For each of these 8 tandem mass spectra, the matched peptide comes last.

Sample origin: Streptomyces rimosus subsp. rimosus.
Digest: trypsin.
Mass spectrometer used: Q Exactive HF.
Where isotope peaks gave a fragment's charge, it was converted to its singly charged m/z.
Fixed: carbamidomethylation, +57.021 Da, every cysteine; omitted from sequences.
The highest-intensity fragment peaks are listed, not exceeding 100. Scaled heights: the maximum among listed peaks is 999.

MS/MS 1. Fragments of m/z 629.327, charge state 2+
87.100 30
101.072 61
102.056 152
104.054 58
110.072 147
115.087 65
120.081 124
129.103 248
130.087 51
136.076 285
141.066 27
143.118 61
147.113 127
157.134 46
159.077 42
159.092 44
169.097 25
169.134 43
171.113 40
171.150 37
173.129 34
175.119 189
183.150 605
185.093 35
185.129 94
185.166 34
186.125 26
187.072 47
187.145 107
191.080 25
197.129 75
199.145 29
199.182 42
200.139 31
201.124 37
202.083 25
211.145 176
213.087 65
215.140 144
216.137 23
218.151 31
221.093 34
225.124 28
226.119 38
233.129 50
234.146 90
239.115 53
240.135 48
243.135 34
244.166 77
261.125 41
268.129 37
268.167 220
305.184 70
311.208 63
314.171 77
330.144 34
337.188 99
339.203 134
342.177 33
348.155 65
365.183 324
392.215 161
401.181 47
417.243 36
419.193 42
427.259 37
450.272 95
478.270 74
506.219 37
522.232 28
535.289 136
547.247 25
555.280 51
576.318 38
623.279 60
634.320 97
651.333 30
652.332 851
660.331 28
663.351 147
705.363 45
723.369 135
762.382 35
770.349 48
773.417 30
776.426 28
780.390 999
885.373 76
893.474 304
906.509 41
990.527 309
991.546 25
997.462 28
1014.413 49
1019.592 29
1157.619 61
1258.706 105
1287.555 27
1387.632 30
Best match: [-17.0265]-QGVPLGAPYSASK (0.99)
PTMs: cyclisation to pyroglutamate on the N-terminus; Cleavages seen: 10 of 12; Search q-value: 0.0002; Residues the ladder does not order: Q1-V3
Peak identities:
780.390 y8
652.332 y6
183.150 int. PL-CO
365.183 b4
990.527 y10
893.474 y9
136.076 imm Y
129.103 y1-H2O
268.167 int. PLG
211.145 int. PL
392.215 y4
535.289 b6
723.369 y7
339.203 int. PLGA
147.113 y1
337.188 a4
634.320 y6-H2O
450.272 a5
234.146 y2
197.129 int. VP
478.270 b5
305.184 y3
348.155 b4-NH3
101.072 imm Q
143.118 int. LG-CO
130.087 y1-NH3
555.280 y5
233.129 int. PY-CO
240.135 a3
705.363 y7-H2O
169.134 int. VP-CO
419.193 int. APYS
159.077 int. SA
261.125 int. PY
171.113 int. LG
226.119 int. GAP
268.129 b3
762.382 y8-H2O
141.066 a2
169.097 int. AP
216.137 y2-H2O

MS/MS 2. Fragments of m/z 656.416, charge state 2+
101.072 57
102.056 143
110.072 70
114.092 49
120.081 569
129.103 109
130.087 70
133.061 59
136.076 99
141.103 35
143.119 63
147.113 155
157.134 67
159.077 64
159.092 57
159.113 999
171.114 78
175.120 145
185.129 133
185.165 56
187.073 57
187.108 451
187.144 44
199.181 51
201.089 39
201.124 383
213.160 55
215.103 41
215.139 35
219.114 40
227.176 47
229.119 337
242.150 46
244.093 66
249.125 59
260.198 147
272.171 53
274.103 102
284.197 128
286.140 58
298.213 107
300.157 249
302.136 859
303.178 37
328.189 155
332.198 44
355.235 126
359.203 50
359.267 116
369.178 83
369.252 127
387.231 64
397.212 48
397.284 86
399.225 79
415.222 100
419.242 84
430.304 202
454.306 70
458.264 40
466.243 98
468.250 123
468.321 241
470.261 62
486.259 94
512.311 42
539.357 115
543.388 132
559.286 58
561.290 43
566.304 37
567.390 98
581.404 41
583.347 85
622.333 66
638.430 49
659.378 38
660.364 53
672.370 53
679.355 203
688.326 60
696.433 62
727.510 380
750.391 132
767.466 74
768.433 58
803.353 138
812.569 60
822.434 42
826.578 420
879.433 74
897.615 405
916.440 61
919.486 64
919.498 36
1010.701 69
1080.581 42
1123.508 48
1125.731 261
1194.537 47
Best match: SVDLAVALLAVLK (0.99)
PTMs: none; Cleavages seen: 10 of 12; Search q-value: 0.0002; Residues the ladder does not order: S1-V2, A7-L8
Peak identities:
159.113 a2
302.136 b3
187.108 b2
826.578 y8
897.615 y9
201.124 int. DL-CO
727.510 y7
229.119 int. DL
1125.731 y11
300.157 int. DLA
430.304 y4
147.113 y1
328.189 int. VDL
260.198 y2
185.129 int. LA
543.388 y5
284.197 int. LAV
369.252 int. ALLA
355.235 int. LAVA
468.250 b5-H2O
359.267 y3
129.103 y1-H2O
298.213 int. ALL
415.222 b4
486.259 b5
397.284 int. VALL
399.225 int. VDLA
171.114 int. AV
130.087 y1-NH3
1010.701 y10
157.134 int. LA-CO
143.119 int. AV-CO
185.165 int. VL-CO
213.160 int. VL
199.181 int. LL-CO
397.212 b4-H2O
227.176 int. LL
242.150 int. AVA
215.103 int. VD
458.264 a5

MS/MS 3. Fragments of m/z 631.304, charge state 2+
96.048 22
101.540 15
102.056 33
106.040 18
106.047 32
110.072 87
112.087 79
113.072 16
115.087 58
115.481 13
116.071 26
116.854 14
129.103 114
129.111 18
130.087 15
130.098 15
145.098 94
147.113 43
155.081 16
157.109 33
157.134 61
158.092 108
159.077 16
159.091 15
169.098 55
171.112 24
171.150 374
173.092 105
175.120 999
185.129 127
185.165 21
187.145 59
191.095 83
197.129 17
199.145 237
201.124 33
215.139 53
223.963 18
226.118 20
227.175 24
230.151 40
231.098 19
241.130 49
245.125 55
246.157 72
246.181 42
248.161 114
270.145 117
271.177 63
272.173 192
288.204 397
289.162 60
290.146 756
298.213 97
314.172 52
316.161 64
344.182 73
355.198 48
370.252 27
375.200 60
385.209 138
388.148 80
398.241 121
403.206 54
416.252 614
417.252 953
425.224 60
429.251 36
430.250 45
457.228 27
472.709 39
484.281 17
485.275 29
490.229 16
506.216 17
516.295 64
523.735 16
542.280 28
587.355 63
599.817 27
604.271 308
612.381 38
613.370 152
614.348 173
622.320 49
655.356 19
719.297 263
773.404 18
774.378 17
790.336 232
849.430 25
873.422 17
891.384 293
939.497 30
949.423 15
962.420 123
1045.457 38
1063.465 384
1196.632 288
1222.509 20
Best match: VVTATADGGDEAR (0.99)
PTMs: none; Cleavages seen: 10 of 12; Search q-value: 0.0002; Residues the ladder does not order: none
Peak identities:
175.120 y1
1063.465 y11
171.150 a2
604.271 y6
891.384 y9
719.297 y7
199.145 b2
790.336 y8
962.420 y10
158.092 y1-NH3
112.087 imm R-NH3
246.157 y2
375.200 y3
472.709 y10-H2O^2
1045.457 y11-H2O
157.109 y1-H2O
102.056 imm E
490.229 y4

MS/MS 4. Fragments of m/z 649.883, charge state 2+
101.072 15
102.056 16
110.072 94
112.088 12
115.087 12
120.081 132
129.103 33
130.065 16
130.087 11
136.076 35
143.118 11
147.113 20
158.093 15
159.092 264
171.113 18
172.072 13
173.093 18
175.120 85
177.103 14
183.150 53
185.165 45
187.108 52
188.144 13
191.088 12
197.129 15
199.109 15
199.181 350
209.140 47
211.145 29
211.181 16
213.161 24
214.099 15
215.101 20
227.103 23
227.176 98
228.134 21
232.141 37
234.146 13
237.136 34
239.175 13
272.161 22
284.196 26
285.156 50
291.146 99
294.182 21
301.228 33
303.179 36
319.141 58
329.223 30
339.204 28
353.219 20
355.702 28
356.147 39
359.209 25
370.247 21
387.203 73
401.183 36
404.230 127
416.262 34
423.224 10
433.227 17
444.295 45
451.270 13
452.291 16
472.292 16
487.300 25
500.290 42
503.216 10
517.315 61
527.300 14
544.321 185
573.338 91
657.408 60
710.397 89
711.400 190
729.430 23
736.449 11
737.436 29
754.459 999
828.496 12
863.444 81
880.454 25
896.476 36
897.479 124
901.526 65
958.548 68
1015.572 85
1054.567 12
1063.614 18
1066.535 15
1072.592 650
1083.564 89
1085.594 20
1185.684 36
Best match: LLGGGFPIGAIAGR (0.99)
PTMs: none; Cleavages seen: 13 of 13; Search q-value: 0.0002; Residues the ladder does not order: none
Peak identities:
754.459 y8
1072.592 y12
199.181 a2
544.321 y6
120.081 imm F
227.176 b2
175.120 y1
1015.572 y11
958.548 y10
901.526 y9
657.408 y7
319.141 int. GGGF
183.150 int. PI-CO
285.156 int. LGGG
232.141 y2
303.179 y3
1185.684 y13
416.262 y4
211.145 int. PI
737.436 b8-H2O
339.204 int. PIGA
284.196 b3
487.300 y5
228.134 int. LGG
171.113 int. LG
452.291 int. PIGAI
158.093 y1-NH3
527.300 b6-H2O
172.072 int. GGG
451.270 y9^2
112.088 imm R-NH3
143.118 int. LG-CO

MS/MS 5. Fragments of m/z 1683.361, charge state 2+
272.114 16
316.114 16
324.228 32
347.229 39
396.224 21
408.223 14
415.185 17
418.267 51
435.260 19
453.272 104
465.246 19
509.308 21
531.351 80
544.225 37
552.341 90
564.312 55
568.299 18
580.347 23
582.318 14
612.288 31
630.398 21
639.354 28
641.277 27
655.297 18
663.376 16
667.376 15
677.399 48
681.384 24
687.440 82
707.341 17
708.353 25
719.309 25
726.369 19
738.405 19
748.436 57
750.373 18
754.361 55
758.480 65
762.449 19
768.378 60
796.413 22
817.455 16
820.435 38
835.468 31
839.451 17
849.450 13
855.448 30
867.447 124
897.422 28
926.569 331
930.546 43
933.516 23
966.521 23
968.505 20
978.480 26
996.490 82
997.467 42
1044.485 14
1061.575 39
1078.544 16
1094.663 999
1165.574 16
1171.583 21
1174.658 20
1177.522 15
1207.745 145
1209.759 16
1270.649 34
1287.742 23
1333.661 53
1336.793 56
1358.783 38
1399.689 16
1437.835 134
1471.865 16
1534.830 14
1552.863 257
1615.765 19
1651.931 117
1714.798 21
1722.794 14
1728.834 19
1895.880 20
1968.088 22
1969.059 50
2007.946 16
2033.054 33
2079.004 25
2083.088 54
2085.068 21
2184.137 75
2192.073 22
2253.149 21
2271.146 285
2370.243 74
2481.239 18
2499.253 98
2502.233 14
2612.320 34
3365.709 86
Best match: DVIQNHLLQLLALTAMEEPASFDADALVAEK (0.90)
PTMs: none; Cleavages seen: 13 of 30; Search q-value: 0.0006; Residues the ladder does not order: D1-H6, M16-E18, P19-A20, F22-K31
Peak identities:
2271.146 b21-NH3
2184.137 b20-NH3
1333.661 y13
1061.575 b9
1358.783 b12
820.435 b7
2033.054 b18
897.422 y17^2
2079.004 y20
933.516 b8
1287.742 b11
2192.073 y21
1174.658 b10
707.341 b6
1471.865 b13
2007.946 y19
1078.544 y10
1165.574 y11
1722.794 y16

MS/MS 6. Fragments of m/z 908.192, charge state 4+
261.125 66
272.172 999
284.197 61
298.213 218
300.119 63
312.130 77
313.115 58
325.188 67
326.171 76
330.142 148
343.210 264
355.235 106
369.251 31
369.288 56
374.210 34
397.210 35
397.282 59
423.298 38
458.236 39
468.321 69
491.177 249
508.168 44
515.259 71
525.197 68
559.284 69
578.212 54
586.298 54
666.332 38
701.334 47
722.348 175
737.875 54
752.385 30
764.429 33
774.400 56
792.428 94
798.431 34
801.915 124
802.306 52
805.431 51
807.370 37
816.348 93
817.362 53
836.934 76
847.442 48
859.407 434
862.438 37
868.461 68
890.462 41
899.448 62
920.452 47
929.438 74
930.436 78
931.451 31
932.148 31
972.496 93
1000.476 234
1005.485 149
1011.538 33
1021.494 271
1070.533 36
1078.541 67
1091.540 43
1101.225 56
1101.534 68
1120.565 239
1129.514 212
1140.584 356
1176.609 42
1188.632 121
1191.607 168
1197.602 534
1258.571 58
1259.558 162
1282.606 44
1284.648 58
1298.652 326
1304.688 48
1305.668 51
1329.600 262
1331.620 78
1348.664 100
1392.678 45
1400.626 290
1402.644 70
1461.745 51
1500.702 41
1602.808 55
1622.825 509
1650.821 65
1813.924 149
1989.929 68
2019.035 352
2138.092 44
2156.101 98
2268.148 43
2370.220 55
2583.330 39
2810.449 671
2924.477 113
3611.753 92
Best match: QNSPDYDPETLTLHPDLAPNLTGPAIHYTDAPR (0.99)
PTMs: none; Cleavages seen: 17 of 32; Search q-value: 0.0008; Residues the ladder does not order: Q1-S3, P4-D7, P8-L11, T12-L13, P15-L17, P19-L21, P24-A25, P32-R33
Peak identities:
272.172 y2
2810.449 y26
1197.602 y11
1622.825 y15
859.407 y7
1140.584 y10
2019.035 y19
1298.652 y12
343.210 y3
491.177 int. PDYD
722.348 y6
330.142 b3
2156.101 y20
972.496 y8
312.130 b3-H2O
326.171 int. PDL
515.259 int. IHYT
559.284 y5
1989.929 b18-H2O
525.197 b5-NH3
1078.541 y20^2
325.188 int. PNL
1650.821 y30^2
300.119 int. SPD
313.115 b3-NH3
2370.220 y22
802.306 b7-H2O
847.442 y16^2
2138.092 y20-H2O
1176.609 y22-H2O^2
458.236 y4
397.210 int. PDLA

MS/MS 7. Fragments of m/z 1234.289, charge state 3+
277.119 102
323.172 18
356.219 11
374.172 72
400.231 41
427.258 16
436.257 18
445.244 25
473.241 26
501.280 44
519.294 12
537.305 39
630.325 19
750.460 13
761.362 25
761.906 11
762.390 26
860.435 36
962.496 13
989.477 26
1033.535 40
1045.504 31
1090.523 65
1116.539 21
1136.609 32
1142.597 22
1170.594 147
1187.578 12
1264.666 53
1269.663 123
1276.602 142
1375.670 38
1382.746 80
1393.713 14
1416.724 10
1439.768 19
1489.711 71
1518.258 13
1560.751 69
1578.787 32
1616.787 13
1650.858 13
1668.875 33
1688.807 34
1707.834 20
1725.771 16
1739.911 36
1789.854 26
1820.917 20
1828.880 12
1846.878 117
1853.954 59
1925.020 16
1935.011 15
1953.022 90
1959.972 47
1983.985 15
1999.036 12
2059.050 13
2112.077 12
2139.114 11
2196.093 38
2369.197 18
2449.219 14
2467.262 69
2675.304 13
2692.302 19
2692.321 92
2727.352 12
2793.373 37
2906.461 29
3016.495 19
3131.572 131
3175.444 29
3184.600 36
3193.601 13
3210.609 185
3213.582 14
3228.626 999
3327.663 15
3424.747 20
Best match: FEPVPPQLTPEQAAHVLGTQANVWTEVMETPQR (0.99)
PTMs: none; Cleavages seen: 24 of 32; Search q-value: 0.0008; Residues the ladder does not order: F1-E2, P6-Q7, P10-A14, P31-R33
Peak identities:
3228.626 y29
3210.609 y29-H2O
1276.602 y10
3131.572 y28
1846.878 y16
277.119 b2
2692.321 y24
374.172 b3
1489.711 y12
1560.751 y13
1090.523 y9
1959.972 y17
501.280 y4
400.231 y3
537.305 int. PPQLT
1375.670 y11
2196.093 y19
2793.373 y25
860.435 y7
1688.807 y14
2906.461 y26
473.241 b4
1789.854 y15
989.477 y8
761.362 y6
445.244 a4
3424.747 y31
630.325 y5
3016.495 y27-H2O
436.257 int. PPQL
323.172 int. PPQ
3327.663 y30
2449.219 y22-NH3
2675.304 y24-NH3
2059.050 y18
519.294 int. PVPPQ
1828.880 y16-H2O
1416.724 b13-H2O

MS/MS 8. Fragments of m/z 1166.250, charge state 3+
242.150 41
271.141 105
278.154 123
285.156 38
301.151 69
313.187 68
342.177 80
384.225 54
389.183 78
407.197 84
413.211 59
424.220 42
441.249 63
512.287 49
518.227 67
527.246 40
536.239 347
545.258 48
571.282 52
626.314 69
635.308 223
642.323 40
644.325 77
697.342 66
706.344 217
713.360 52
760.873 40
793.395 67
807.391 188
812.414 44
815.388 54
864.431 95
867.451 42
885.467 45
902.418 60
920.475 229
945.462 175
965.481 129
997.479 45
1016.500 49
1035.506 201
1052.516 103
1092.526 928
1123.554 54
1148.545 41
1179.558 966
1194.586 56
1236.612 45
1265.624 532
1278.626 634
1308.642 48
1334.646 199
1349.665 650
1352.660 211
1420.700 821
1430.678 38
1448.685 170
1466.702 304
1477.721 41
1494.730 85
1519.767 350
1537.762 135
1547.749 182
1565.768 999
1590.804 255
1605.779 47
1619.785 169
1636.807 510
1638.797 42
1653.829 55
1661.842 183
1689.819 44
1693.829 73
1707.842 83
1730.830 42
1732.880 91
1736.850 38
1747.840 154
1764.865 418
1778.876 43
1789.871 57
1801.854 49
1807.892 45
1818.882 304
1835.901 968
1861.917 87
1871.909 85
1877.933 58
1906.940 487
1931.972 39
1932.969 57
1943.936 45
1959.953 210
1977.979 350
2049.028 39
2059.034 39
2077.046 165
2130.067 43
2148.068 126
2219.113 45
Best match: AAANLQSHATSNVSNVAQAAAVAAVSGDLTAVEEMK (0.99)
PTMs: none; Cleavages seen: 27 of 35; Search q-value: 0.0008; Residues the ladder does not order: A1-L5, Q6-H8, N12-V13, M35-K36
Peak identities:
1565.768 b16
1835.901 b19
1179.558 y11
1092.526 y10
1420.700 y14
1349.665 y13
1278.626 y12
1265.624 b13
1636.807 b17
1906.940 b20
1764.865 b18
1519.767 y15
1977.979 b21
536.239 y4
1466.702 b15
1818.882 b19-NH3
1590.804 y16
920.475 y8
635.308 y5
706.344 y6
1352.660 b14
1959.953 b21-H2O
1035.506 y9
1334.646 b14-H2O
807.391 y7
1661.842 y17
1547.749 b16-H2O
945.462 b20-NH3^2
1448.685 b15-H2O
1619.785 b17-NH3
2077.046 b22
1747.840 b18-NH3
965.481 b10
2148.068 b23
278.154 y2
271.141 int. AQA
1052.516 b11
864.431 b9
1732.880 y18
407.197 y3
342.177 int. AQAA
389.183 y3-H2O
301.151 int. SNV
313.187 int. AAAV
793.395 b8
518.227 y4-H2O
441.249 b5
1932.969 y20 iso1
1308.642 y27-NH3^2
2219.113 b24
2130.067 b23-H2O
424.220 b5-NH3
242.150 int. LQ
1148.545 b12-H2O
2059.034 b22-H2O
1931.972 y20
285.156 int. NVA